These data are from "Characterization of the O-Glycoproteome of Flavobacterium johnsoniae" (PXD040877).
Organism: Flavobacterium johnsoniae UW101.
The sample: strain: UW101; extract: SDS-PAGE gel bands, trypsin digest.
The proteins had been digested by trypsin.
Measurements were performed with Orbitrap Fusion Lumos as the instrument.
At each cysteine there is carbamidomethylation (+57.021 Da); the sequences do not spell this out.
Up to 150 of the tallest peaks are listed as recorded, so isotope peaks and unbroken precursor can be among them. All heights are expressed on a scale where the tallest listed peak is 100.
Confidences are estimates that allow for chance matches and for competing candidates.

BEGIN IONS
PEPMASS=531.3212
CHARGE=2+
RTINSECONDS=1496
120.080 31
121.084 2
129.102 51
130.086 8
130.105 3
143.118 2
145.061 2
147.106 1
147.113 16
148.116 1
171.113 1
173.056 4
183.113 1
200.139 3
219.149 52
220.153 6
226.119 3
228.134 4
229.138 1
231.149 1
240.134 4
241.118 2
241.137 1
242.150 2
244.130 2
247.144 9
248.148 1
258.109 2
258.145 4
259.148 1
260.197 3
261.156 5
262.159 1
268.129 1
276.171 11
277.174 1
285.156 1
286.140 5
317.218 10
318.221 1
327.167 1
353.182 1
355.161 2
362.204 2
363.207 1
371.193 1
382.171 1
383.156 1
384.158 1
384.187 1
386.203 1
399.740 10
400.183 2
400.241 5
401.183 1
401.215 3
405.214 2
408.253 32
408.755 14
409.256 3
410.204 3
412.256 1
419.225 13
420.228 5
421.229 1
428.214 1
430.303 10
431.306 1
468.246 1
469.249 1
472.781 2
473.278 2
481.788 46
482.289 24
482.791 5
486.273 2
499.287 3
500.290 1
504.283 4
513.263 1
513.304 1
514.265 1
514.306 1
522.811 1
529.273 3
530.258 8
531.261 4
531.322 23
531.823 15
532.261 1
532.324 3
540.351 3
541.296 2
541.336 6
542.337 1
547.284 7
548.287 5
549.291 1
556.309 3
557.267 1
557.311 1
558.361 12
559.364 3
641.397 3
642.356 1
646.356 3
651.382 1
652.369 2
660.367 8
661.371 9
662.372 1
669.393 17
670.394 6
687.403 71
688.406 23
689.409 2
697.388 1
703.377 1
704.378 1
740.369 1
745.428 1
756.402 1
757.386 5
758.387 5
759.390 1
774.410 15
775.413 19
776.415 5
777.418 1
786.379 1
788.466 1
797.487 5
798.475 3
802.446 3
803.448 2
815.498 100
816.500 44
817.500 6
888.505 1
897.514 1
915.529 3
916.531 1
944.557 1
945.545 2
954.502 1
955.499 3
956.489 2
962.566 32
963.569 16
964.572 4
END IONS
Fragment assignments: 120.080 -> immonium F, 121.084 -> immonium F isotope, 129.102 -> y1-H2O, 130.086 -> y1-NH3, 130.105 -> y1-H2O isotope, 143.118 -> int LG-CO, 147.113 -> y1, 148.116 -> y1 isotope, 171.113 -> int LG, 219.149 -> a2, 220.153 -> a2 isotope, 240.134 -> int KE-H2O, 241.137 -> int KE-H2O isotope, 242.150 -> int QL, 244.130 -> b4-NH3 2+, 247.144 -> b2, 248.148 -> b2 isotope, 258.109 -> int EQ, 258.145 -> int KE, 259.148 -> int KE isotope, 260.197 -> y2, 276.171 -> int FK, 277.174 -> int FK isotope, 317.218 -> y3, 318.221 -> y3 isotope, 353.182 -> int EQL-H2O, 371.193 -> int EQL, 386.203 -> int KEQ, 399.740 -> y7-NH3 2+, 400.241 -> y7-NH3 2+ isotope, 405.214 -> int FKE, 408.253 -> y7 2+, 408.755 -> y7 2+ isotope, 409.256 -> y7 2+ 2nd isotope, 412.256 -> int QLGL, 428.214 -> int EQLG, 430.303 -> y4, 431.306 -> y4 isotope, 472.781 -> y8-H2O 2+, 473.278 -> y8-NH3 2+, 481.788 -> y8 2+, 482.289 -> y8 2+ isotope, 482.791 -> y8 2+ 2nd isotope, 486.273 -> b4-H2O, 499.287 -> int KEQL, 500.290 -> int KEQL isotope, 504.283 -> b4, 522.811 -> precursor-NH3 2+, 531.322 -> precursor 2+, 531.823 -> precursor 2+ isotope, 532.324 -> precursor 2+ 2nd isotope, 541.336 -> y5-NH3, 542.337 -> y5-NH3 isotope, 558.361 -> y5, 559.364 -> y5 isotope, 669.393 -> y6-H2O, 670.394 -> y6-H2O isotope, 687.403 -> y6, 688.406 -> y6 isotope, 689.409 -> y6 2nd isotope, 745.428 -> b6, 797.487 -> y7-H2O, 798.475 -> y7-NH3, 802.446 -> b7, 803.448 -> b7 isotope, 815.498 -> y7, 816.500 -> y7 isotope, 817.500 -> y7 2nd isotope, 897.514 -> b8-H2O, 915.529 -> b8, 916.531 -> b8 isotope, 944.557 -> y8-H2O, 945.545 -> y8-NH3, 962.566 -> y8, 963.569 -> y8 isotope, 964.572 -> y8 2nd isotope
Best candidate: VFKEQLGLK (confidence 99%)
Modified residues: none
Monoisotopic mass: 1060.6281 Da
Mass error: -0.2 ppm
Bonds covered: 8 of 8
Protein: Peptidase family M4, thermolysin (Fjoh_0886, A5FLJ5)
Observed mass: 1060.628 Da
Residues the ladder does not order: none
Another precursor seems to contribute: DGLNLQGTNK [z=2] - 173.056 -> b2, 261.156 -> y2, 286.140 -> b3, 362.204 -> y3, 400.183 -> b4, 419.225 -> y4, 513.263 -> b5, 547.284 -> y5, 660.367 -> y6, 774.410 -> y7